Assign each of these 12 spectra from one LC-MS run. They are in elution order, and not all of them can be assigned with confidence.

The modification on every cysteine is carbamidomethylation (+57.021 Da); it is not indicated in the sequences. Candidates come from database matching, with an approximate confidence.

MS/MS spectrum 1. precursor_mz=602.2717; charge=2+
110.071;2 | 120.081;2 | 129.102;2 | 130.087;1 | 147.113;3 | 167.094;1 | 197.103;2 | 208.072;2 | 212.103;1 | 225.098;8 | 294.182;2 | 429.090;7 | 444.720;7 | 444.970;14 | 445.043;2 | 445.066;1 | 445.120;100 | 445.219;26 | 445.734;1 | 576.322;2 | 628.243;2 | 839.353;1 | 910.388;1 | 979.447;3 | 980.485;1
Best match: SHSDNSPNAFK
Certainty: 90%
Alternative assignments: none close
Modifications: none; Residues the ladder does not order: S1-H2, S3-S6, P7-A9
Peak assignments: 110.071: H immonium, 120.081: F immonium, 129.102: y1-H2O+, 130.087: y1-NH3+, 147.113: y1+, 197.103: a2+, 225.098: b2+, 294.182: y2+, 576.322: y5+, 628.243: b6+, 979.447: y9+

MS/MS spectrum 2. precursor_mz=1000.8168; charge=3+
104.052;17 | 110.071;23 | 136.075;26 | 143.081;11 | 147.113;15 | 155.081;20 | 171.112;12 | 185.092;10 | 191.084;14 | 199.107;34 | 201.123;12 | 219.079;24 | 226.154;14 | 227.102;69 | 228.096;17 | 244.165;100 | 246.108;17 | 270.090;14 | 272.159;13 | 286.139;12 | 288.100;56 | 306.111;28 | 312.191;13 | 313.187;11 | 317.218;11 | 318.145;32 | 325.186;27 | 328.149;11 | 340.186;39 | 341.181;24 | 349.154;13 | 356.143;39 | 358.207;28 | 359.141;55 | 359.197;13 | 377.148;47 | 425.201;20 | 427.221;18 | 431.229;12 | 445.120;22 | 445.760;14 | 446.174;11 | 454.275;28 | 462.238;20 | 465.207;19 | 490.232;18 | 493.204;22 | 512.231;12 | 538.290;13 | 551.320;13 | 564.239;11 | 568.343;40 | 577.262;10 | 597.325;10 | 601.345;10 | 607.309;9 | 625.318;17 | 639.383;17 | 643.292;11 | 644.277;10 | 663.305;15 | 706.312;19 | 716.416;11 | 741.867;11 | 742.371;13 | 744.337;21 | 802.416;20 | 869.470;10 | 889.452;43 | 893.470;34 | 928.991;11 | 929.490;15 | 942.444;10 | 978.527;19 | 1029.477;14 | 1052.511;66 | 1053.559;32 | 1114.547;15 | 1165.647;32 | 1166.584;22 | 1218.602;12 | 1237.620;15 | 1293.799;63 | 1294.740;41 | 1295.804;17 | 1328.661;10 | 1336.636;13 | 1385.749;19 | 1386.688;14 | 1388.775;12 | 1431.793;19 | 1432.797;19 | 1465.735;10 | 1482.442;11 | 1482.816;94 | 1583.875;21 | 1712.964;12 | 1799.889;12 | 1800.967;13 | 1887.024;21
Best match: MSSAISPTPEISSETPGYIYSSNFHAVK
Certainty: 99%
Alternative assignments: none close
Modifications: none; Residues the ladder does not order: M1-S2, P7-I11, S12-T15, P16-G17, Y18-I19, S22-N23, A26-V27
Peak assignments: 104.052: M immonium, 110.071: H immonium, 136.075: Y immonium, 147.113: y1+, 191.084: a2+, 219.079: b2+, 228.096: internal SSA-H2O, 246.108: internal SSA, 272.159: internal SAI, 286.139: internal SPT, 288.100: b3-H2O+, 306.111: b3+, 317.218: y3+, 318.145: internal PGY, 328.149: internal TPE, 340.186: internal PEI, 349.154: a4+, 359.141: b4-H2O+, 377.148: b4+, 425.201: internal PTPE, 427.221: internal PEIS, 431.229: internal PGYI, 454.275: y4+, 462.238: a5+, 490.232: b5+, 577.262: b6+, 601.345: y5+, 625.318: internal PTPEIS, 643.292: internal PEISSE, 741.867: y13++, 742.371: y13++ iso1, 802.416: y7+, 889.452: y8+, 1052.511: y9+, 1114.547: b11+, 1328.661: y11+

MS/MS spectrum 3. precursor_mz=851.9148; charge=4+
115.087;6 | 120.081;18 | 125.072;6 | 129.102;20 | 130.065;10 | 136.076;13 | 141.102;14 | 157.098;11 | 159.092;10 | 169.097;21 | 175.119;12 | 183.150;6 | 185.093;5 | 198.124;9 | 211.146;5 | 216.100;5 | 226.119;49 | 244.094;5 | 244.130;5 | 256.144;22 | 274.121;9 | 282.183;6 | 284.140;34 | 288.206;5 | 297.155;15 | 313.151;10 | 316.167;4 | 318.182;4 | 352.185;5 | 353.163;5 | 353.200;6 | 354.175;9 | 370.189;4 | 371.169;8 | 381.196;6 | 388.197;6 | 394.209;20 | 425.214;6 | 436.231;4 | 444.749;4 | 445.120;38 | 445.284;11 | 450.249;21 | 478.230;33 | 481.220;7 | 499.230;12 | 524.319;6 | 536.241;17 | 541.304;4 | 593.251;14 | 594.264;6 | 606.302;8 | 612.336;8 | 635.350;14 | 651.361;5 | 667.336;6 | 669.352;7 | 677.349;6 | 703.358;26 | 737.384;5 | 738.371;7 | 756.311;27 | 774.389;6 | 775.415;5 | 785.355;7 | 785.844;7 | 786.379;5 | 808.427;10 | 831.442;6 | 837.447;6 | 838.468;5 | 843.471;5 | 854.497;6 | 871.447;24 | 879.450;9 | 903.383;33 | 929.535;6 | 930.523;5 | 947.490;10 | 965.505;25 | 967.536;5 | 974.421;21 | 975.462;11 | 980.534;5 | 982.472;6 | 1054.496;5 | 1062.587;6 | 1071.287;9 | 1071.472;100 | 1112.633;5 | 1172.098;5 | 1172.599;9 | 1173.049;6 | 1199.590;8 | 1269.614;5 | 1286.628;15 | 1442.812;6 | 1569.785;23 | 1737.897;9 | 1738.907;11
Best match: GVSSPIAGPAQPPPWPQPAPWSQPAFYDSSER
Certainty: 90%
Alternative assignments: none close
Modifications: none; Residues the ladder does not order: G1-V2, S4-I6, P9-A10, P12-A19, P20-Q23, S29-E31
Peak assignments: 120.081: F immonium, 129.102: a2+, 136.076: Y immonium, 157.098: b2+, 159.092: W immonium, 175.119: y1+, 226.119: b3-H2O+, 244.130: b3+, 282.183: internal PIA, 297.155: internal PAQ, 313.151: b4-H2O+, 316.167: internal PAF, 353.163: internal PWS-H2O, 354.175: internal GPAQ, 371.169: internal PWS, 394.209: internal PAQP, 478.230: y4+, 499.230: internal PWSQ, 536.241: y9++, 541.304: b6+, 593.251: y5+, 606.302: internal PPWPQ, 612.336: b7+, 669.352: b8+, 703.358: internal PPPWPQ, 756.311: y6+, 785.355: y13++, 837.447: b10+, 903.383: y7+, 947.490: b11-H2O+, 965.505: b11+, 974.421: y8+, 1071.472: y9+

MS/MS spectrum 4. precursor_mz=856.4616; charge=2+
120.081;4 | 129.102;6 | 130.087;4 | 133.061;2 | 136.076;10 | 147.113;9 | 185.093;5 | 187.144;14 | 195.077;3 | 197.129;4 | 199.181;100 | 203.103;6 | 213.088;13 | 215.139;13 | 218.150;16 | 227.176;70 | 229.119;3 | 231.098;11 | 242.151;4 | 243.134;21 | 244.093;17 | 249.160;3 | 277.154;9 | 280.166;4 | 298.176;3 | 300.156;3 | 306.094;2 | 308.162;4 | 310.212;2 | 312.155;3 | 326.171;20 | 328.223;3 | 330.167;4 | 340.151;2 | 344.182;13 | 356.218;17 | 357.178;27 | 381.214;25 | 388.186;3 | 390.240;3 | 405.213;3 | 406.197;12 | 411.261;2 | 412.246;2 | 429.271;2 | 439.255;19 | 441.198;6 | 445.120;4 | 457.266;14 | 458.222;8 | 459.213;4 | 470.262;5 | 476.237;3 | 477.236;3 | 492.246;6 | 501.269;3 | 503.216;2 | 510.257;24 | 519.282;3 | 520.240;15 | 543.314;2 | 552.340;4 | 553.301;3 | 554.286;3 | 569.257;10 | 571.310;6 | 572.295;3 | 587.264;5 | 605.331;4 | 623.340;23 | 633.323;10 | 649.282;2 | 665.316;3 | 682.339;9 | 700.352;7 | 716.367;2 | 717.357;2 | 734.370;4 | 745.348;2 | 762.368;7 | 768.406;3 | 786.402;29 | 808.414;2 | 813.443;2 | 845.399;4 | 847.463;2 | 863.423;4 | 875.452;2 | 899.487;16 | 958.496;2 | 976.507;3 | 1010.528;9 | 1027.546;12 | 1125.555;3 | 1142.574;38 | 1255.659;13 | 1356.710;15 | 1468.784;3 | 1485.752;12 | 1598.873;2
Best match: LLETIDQLYLEYAK
Certainty: 99%
Alternative assignments: none close
Modifications: none; Residues the ladder does not order: none
Peak assignments: 129.102: y1-H2O+, 130.087: y1-NH3+, 136.076: Y immonium, 147.113: y1+, 187.144: internal TI-CO, 197.129: internal TI-H2O, 199.181: a2+, 203.103: internal ET-CO, 213.088: internal ET-H2O, 215.139: internal TI, 218.150: y2+, 227.176: b2+, 229.119: internal ID, 231.098: internal ET, 242.151: internal QL, 243.134: internal LE, 244.093: internal DQ, 249.160: internal LY-CO, 277.154: internal LY, 312.155: internal TID-H2O, 326.171: internal LET-H2O, 328.223: a3+, 330.167: internal TID, 344.182: internal LET, 356.218: b3+, 357.178: internal IDQ, 381.214: y3+, 388.186: internal YLE-H2O, 390.240: internal LYL, 405.213: internal QLY, 406.197: internal YLE, 429.271: a4+, 439.255: b4-H2O+, 457.266: b4+, 458.222: internal TIDQ, 470.262: internal IDQL, 477.236: internal LEYA, 492.246: y4-H2O+, 510.257: y4+, 519.282: internal LYLE, 520.240: internal DQLY, 552.340: b5-H2O+, 569.257: internal YLEY, 605.331: y5-H2O+, 623.340: y5+, 734.370: y12-H2O++, 786.402: y6+, 813.443: b7+, 847.463: precursor-H2O++, 899.487: y7+, 1010.528: y8-NH3+, 1027.546: y8+, 1125.555: y9-NH3+, 1142.574: y9+, 1255.659: y10+, 1356.710: y11+, 1485.752: y12+

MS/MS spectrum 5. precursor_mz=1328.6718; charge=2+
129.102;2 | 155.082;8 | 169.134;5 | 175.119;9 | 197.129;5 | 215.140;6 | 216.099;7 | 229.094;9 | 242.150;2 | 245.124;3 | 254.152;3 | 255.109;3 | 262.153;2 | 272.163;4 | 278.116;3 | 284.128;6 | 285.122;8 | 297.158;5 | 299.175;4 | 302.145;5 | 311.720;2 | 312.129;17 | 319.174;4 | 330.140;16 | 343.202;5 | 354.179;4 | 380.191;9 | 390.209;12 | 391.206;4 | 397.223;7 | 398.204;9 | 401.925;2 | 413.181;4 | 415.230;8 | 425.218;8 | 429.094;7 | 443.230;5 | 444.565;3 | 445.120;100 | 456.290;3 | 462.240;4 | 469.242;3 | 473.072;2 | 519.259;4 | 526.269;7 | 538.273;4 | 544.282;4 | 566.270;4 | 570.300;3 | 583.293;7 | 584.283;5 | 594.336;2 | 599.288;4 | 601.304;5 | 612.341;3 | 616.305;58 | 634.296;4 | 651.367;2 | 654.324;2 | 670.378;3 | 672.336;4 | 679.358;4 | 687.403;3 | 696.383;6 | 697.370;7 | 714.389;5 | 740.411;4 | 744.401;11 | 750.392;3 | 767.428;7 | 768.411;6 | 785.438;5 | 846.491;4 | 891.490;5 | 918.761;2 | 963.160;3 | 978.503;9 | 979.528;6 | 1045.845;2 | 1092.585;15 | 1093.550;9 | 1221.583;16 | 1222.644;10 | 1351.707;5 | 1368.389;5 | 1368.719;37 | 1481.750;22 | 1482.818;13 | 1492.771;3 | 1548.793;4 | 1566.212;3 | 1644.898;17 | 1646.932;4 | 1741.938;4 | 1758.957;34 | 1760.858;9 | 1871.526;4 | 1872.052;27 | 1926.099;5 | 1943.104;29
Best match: GGNTLTGLALNYIFENSFKPEAGSR
Certainty: 99%
Alternative assignments: none close
Modifications: none; Residues the ladder does not order: G1-N3, A9-Y12, I13-F14, E15-N16, S17-F18
Peak assignments: 175.119: y1+, 216.099: internal AGS, 229.094: b3+, 242.150: internal GLA, 245.124: y2-NH3+, 254.152: internal LTG-H2O, 262.153: y2+, 272.163: internal LTG, 299.175: internal ALN, 302.145: y3-NH3+, 312.129: b4-H2O+, 319.174: y3+, 330.140: b4+, 390.209: y4+, 415.230: a5+, 425.218: b5-H2O+, 443.230: b5+, 462.240: internal ALNY, 519.259: y5+, 526.269: b6-H2O+, 544.282: b6+, 583.293: b7-H2O+, 599.288: y6-NH3+, 601.304: b7+, 616.305: y6+, 714.389: b8+, 744.401: y7+, 978.503: y9+, 1221.583: y11+, 1481.750: y13+

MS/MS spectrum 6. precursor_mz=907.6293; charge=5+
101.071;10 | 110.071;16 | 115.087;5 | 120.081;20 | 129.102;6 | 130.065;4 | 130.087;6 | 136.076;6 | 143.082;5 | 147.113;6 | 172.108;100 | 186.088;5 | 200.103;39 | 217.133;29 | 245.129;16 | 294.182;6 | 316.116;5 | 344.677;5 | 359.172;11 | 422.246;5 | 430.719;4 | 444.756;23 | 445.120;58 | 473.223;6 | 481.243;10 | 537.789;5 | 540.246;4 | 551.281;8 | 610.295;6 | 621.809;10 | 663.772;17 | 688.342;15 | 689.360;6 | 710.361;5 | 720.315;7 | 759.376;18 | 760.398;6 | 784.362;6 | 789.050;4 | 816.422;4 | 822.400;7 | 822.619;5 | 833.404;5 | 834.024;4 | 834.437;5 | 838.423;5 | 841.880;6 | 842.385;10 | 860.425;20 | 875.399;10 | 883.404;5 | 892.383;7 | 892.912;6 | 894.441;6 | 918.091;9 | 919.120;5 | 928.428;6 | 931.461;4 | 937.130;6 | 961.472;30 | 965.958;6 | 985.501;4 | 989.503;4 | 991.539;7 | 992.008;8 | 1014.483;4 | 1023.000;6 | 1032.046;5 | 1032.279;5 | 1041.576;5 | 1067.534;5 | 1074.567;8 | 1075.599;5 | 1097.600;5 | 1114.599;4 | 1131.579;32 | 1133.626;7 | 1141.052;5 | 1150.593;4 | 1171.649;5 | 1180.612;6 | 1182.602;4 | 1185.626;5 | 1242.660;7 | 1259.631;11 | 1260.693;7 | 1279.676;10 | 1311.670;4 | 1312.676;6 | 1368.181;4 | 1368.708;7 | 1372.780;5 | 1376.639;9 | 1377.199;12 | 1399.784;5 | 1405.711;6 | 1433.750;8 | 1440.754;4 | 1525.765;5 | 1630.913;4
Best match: RAAPFNNWM(+15.99)EGAMEDLQDTFIVHTIEEIQGLTTAHEQFK
Certainty: 55%
Alternative assignments: RAAPFNNWMEGAM(+15.99)EDLQDTFIVHTIEEIQGLTTAHEQFK - 30%
The peaks do not settle the modification site.
Peak assignments (top candidate): 101.071: Q immonium, 110.071: H immonium, 120.081: F immonium, 129.102: y1-H2O+, 130.087: y1-NH3+, 147.113: y1+, 294.182: y2+, 344.677: y5++, 359.172: internal PFN, 422.246: y3+, 430.719: y7++, 473.223: internal TIEE, 481.243: y8++, 537.789: y9++, 551.281: y4+, 621.809: y11-NH3++, 688.342: y5+, 759.376: y6+, 860.425: y7+, 961.472: y8+, 1032.046: y18-H2O++, 1074.567: y9+, 1097.600: y19++, 1131.579: y10+, 1259.631: y11+

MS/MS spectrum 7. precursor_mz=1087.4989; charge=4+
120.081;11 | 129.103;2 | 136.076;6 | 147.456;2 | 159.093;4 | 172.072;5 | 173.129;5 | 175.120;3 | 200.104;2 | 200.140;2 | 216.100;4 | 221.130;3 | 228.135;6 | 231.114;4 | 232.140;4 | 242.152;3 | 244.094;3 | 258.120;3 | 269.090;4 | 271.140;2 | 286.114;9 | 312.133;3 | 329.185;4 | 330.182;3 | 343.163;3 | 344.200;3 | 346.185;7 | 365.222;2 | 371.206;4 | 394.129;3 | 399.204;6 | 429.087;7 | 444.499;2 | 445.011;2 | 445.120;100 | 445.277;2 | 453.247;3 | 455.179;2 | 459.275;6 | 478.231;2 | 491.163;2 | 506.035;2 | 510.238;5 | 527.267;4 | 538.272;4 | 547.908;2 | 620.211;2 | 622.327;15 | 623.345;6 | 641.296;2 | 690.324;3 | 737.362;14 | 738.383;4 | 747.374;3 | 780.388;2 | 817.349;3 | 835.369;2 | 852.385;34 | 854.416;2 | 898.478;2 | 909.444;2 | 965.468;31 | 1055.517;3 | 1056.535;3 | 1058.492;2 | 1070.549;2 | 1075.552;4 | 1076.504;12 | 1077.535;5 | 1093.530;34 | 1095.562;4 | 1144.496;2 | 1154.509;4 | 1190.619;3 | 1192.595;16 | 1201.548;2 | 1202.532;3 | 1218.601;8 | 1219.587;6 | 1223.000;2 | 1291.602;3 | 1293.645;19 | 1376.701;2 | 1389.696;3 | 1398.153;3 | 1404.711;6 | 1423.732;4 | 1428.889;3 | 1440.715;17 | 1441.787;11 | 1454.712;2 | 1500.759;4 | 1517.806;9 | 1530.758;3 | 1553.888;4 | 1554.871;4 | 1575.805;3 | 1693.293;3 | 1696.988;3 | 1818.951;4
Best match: NGNLQYDLHYWLGNECSQDESGAAAIFTVQLDDYLNGR
Certainty: 90%
Alternative assignments: none close
Modifications: only the fixed ones; Residues the ladder does not order: N1-G2, D7-D19, E20-I26
Peak assignments: 120.081: F immonium, 136.076: Y immonium, 159.093: W immonium, 172.072: b2+, 175.120: y1+, 200.104: internal GAA, 200.140: internal NL-CO, 216.100: internal SQ, 228.135: internal NL, 232.140: y2+, 242.152: internal LQ, 244.094: internal NE, 258.120: a3+, 269.090: b3-NH3+, 271.140: internal GAAA, 286.114: b3+, 329.185: internal TVQ, 346.185: y3+, 371.206: a4+, 399.204: b4+, 459.275: y4+, 510.238: b5-NH3+, 527.267: b5+, 538.272: y9-H2O++, 622.327: y5+, 690.324: b6+, 737.362: y6+, 835.369: y7-NH3+, 852.385: y7+, 965.468: y8+, 1076.504: y9-NH3+, 1093.530: y9+, 1154.509: b19++, 1192.595: y10+, 1201.548: b10-NH3+, 1293.645: y11+, 1440.715: y12+

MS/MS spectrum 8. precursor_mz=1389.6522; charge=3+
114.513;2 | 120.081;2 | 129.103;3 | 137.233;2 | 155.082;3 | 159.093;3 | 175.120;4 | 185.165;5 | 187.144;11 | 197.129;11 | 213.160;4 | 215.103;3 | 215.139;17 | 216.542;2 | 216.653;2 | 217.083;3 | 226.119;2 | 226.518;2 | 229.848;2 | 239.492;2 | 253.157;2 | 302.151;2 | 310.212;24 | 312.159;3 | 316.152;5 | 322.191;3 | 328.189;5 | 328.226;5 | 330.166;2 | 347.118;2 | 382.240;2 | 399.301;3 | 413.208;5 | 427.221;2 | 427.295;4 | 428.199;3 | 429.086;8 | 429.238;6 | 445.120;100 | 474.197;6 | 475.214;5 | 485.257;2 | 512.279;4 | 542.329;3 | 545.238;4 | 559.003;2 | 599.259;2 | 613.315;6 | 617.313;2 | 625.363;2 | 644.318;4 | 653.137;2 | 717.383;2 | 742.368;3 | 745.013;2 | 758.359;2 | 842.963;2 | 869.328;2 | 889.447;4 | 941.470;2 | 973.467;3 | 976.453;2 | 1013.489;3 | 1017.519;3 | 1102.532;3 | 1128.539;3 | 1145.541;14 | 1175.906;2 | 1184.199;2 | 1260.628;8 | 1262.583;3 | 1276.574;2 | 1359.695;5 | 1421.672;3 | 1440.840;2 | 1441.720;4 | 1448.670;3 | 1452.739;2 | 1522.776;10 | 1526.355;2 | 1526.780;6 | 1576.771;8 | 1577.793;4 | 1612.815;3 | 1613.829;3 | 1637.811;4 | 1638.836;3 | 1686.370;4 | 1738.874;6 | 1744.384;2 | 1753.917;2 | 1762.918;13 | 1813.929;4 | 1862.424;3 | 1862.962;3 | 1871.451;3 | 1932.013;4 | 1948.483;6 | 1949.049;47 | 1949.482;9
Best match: LTIVDTPGFGDAVNNTECWKPITDYVDQQFEQYFR
Certainty: 90%
Alternative assignments: none close
Modifications: only the fixed ones; Residues the ladder does not order: L1-T2, T6-T16, E17-D27, Q28-F30
Peak assignments: 120.081: F immonium, 159.093: W immonium, 175.120: y1+, 187.144: a2+, 197.129: b2-H2O+, 215.139: b2+, 302.151: internal PGF, 310.212: b3-H2O+, 312.159: internal ITD-H2O, 316.152: internal VDT, 322.191: y2+, 328.189: internal IVD, 328.226: b3+, 330.166: internal ITD, 399.301: a4+, 413.208: internal VDTP, 427.221: internal PITD, 427.295: b4+, 429.238: internal TIVD, 475.214: internal CWK, 485.257: y3+, 542.329: b5+, 545.238: internal PGFGDA, 613.315: y4+, 625.363: b6-H2O+, 742.368: y5+, 1128.539: y8-NH3+, 1145.541: y8+, 1276.574: y19++

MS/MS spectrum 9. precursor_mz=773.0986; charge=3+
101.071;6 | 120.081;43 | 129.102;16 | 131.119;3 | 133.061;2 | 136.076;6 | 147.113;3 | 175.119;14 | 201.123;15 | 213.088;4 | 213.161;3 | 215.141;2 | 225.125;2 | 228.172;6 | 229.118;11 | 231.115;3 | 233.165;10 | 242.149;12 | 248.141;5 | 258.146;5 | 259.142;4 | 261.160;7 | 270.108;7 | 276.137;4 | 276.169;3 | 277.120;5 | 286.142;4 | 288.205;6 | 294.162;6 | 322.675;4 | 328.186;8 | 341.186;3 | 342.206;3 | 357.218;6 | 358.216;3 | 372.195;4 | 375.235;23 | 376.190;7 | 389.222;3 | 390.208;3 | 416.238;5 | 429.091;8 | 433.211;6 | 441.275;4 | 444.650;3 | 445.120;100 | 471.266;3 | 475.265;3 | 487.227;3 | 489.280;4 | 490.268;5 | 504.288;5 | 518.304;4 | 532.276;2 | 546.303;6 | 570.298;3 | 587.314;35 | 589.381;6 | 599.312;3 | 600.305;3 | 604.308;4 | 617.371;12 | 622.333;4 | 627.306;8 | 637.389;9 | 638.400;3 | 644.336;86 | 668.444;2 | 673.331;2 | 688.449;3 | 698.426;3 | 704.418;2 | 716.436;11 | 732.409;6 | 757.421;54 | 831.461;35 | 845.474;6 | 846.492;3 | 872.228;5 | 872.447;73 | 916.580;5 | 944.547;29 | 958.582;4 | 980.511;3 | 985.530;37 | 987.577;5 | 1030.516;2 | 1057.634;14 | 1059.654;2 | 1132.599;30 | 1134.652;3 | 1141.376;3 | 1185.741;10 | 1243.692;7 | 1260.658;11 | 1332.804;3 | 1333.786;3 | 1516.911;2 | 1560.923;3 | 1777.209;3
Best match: VKEFIVDILQFLDIGPDVTR
Certainty: 99%
Alternative assignments: none close
Modifications: none; Residues the ladder does not order: V1-K2
Peak assignments: 101.071: Q immonium, 120.081: F immonium, 175.119: y1+, 201.123: internal VT, 213.088: internal PD, 213.161: internal IV, 228.172: b2+, 229.118: internal DI, 233.165: internal FI-CO, 242.149: internal LQ, 248.141: internal QF-CO, 258.146: internal KE, 259.142: y2-NH3+, 261.160: internal FI, 270.108: internal GPD, 276.137: internal QF, 276.169: y2+, 277.120: internal EF, 286.142: internal DIG, 294.162: y5++, 322.675: y6++, 328.186: internal IVD, 357.218: b3+, 375.235: y3+, 376.190: internal FLD, 389.222: internal LQF, 416.238: b7++, 441.275: internal IVDI, 490.268: y4+, 504.288: b4+, 570.298: y5-NH3+, 587.314: y5+, 617.371: b5+, 627.306: y6-NH3+, 644.336: y6+, 698.426: b6-H2O+, 716.436: b6+, 757.421: y7+, 831.461: b7+, 872.447: y8+, 944.547: b8+, 985.530: y9+, 1057.634: b9+, 1132.599: y10+, 1260.658: y11+

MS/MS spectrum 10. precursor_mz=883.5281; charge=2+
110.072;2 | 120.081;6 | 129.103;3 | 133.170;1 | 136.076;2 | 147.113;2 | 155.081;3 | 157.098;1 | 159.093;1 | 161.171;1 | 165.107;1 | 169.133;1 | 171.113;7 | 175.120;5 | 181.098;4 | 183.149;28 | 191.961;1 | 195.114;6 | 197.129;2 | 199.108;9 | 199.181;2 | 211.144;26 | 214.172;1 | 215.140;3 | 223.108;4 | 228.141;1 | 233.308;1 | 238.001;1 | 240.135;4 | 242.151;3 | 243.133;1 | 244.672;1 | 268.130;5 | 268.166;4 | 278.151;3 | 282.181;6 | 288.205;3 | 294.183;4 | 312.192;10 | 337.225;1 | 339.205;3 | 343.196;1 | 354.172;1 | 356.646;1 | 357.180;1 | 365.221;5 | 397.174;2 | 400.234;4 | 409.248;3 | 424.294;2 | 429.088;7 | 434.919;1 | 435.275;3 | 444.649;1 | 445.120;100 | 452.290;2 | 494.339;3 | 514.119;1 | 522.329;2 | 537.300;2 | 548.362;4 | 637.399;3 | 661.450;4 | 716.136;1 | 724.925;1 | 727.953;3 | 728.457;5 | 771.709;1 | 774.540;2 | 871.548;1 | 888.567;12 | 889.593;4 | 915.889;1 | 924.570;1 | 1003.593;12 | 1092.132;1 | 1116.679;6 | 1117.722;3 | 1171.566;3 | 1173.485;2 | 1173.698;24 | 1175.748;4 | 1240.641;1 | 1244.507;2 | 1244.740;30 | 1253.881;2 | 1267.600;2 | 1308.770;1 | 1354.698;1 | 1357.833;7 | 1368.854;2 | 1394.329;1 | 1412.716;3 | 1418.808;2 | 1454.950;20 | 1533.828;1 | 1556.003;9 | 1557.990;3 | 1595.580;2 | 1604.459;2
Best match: LPTPIAGLDNIILFLR
Certainty: 90%
Alternative assignments: none close
Modifications: none; Residues the ladder does not order: L1-P2, N10-I11
Peak assignments: 120.081: F immonium, 175.120: y1+, 183.149: a2+, 211.144: b2+, 242.151: internal IAG, 282.181: internal PIA, 288.205: y2+, 294.183: b3-H2O+, 312.192: b3+, 339.205: internal PIAG, 357.180: internal AGLD, 409.248: b4+, 435.275: y3+, 452.290: internal PIAGL, 494.339: a5+, 522.329: b5+, 548.362: y4+, 661.450: y5+, 727.953: y13++, 728.457: y13++ iso1, 871.548: y7-NH3+, 888.567: y7+, 1003.593: y8+, 1116.679: y9+, 1173.698: y10+, 1244.740: y11+, 1357.833: y12+

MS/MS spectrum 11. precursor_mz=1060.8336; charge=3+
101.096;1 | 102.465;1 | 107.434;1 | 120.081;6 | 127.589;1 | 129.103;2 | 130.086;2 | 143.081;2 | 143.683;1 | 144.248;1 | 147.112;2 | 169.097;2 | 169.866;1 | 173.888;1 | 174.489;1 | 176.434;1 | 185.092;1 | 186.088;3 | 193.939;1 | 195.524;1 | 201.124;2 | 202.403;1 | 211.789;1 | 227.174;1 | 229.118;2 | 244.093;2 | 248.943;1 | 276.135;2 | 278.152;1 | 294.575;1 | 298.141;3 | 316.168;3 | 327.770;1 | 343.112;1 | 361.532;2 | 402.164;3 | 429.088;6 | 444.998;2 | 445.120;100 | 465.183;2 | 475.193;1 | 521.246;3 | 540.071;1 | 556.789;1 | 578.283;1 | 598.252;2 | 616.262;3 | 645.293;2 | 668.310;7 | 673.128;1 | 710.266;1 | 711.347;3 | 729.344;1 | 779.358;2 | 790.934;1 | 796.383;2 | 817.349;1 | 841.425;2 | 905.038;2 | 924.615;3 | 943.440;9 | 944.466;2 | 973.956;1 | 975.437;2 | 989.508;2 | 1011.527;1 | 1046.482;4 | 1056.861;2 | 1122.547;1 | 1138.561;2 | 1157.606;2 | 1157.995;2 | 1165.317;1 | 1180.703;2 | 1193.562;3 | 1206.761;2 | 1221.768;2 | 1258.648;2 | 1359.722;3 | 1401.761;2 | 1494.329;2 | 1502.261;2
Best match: AAGSDVDIDMAFILDSAETTTLFQFNEMK
Certainty: 90%
Alternative assignments: none close
Modifications: none; Residues the ladder does not order: G3-D5, V6-D7, D9-L22, F23-Q24, N26-E27
Peak assignments: 120.081: F immonium, 129.103: y1-H2O+, 130.086: y1-NH3+, 143.081: b2+, 147.112: y1+, 278.152: y2+, 402.164: b5+, 521.246: y4+, 598.252: b7-H2O+, 616.262: b7+, 668.310: y5+, 729.344: b8+, 943.440: y7+

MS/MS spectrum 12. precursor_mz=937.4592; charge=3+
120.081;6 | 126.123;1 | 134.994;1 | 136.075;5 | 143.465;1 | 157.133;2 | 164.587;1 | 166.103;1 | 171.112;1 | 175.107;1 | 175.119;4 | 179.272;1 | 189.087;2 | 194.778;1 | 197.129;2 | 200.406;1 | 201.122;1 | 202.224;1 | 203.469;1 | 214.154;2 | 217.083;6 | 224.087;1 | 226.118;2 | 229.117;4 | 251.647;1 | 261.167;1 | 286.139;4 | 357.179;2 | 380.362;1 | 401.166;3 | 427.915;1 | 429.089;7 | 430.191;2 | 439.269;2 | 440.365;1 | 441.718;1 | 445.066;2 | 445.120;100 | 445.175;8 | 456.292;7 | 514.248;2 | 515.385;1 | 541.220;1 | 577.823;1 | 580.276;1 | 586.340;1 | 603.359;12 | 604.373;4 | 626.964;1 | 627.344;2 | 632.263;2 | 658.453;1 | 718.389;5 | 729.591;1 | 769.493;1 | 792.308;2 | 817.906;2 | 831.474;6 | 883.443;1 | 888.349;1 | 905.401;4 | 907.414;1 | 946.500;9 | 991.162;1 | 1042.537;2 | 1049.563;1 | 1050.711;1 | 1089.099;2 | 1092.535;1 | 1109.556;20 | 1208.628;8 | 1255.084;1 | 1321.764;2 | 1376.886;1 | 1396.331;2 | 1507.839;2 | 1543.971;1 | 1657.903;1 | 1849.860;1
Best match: SEVNSDCLLDGLDALVYDLDFPALR
Certainty: 90%
Alternative assignments: none close
Modifications: only the fixed ones; Residues the ladder does not order: S1-E2, V3-N4, S5-D6, C7-L15, P22-L24
Peak assignments: 120.081: F immonium, 136.075: Y immonium, 175.119: y1+, 189.087: a2+, 217.083: b2+, 286.139: internal LDG, 357.179: internal GLDA, 401.166: internal DGLD, 430.191: b4+, 439.269: y4-NH3+, 456.292: y4+, 586.340: y5-NH3+, 603.359: y5+, 632.263: b6+, 718.389: y6+, 831.474: y7+, 888.349: b8-NH3+, 946.500: y8+, 1092.535: y9-NH3+, 1109.556: y9+, 1208.628: y10+

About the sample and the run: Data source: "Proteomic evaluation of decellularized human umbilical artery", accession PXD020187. This one is from Homo sapiens. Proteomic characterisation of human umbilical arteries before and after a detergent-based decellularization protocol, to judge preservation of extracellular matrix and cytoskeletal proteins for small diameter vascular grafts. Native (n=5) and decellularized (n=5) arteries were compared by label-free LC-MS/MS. Sample details: material: umbilical artery; treatment: native (not decellularized). The proteins underwent trypsin digestion. The peptide ions were fragmented by HCD; the mass spectrometer was LTQ.